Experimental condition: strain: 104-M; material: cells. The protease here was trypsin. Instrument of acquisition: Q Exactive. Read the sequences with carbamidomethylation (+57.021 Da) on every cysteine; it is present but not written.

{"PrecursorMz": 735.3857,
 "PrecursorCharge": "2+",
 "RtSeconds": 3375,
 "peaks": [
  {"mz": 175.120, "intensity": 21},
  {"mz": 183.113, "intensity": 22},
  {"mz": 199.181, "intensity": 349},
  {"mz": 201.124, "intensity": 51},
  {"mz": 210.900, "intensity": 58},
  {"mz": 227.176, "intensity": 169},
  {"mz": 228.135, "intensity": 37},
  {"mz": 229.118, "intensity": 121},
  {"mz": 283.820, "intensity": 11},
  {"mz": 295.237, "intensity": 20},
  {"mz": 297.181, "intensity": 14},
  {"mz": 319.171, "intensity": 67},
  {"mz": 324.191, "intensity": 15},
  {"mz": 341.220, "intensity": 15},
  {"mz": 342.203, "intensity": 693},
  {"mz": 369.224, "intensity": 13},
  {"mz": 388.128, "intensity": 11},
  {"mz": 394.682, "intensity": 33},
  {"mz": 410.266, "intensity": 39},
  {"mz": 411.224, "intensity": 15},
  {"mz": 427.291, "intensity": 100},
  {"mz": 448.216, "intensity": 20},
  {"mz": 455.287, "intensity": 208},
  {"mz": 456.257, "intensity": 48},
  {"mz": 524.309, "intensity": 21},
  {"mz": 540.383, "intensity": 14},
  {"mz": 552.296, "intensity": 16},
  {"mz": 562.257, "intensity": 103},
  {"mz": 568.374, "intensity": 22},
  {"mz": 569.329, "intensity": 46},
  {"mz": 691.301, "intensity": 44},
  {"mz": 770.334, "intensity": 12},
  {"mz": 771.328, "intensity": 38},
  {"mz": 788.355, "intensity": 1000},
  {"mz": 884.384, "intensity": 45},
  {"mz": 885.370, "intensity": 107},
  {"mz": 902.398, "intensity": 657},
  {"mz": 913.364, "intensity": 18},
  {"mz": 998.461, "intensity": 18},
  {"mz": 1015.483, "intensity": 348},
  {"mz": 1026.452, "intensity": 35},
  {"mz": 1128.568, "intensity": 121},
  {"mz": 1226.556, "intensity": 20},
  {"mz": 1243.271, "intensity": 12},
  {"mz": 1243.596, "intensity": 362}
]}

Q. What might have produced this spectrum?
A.
- LIDLLNPENESGR [99%]

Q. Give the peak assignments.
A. 788.355 (y7) | 342.203 (b3) | 902.398 (y8) | 1243.596 (y11) | 199.181 (a2) | 1015.483 (y9) | 455.287 (b4) | 227.176 (b2) | 1128.568 (y10) | 229.118 (internal ID) | 885.370 (y8-NH3) | 562.257 (y5) | 427.291 (a4) | 319.171 (y3) | 201.124 (internal ID-CO) | 884.384 (y8-H2O) | 691.301 (y6) | 771.328 (y7-NH3) | 228.135 (internal LN) | 394.682 (y7++) | 568.374 (b5) | 175.120 (y1) | 448.216 (y4) | 998.461 (y9-NH3) | 324.191 (b3-H2O) | 341.220 (internal LLN)

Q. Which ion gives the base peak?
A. m/z 788.355: y7, the last 7 residues (PENESGR), charge 1+.

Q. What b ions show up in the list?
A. b2, b3, b4 and b5.

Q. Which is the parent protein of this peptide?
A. Phospho-2-dehydro-3-deoxyheptonate aldolase (dhs, Q57DB6), residues 304 to 316.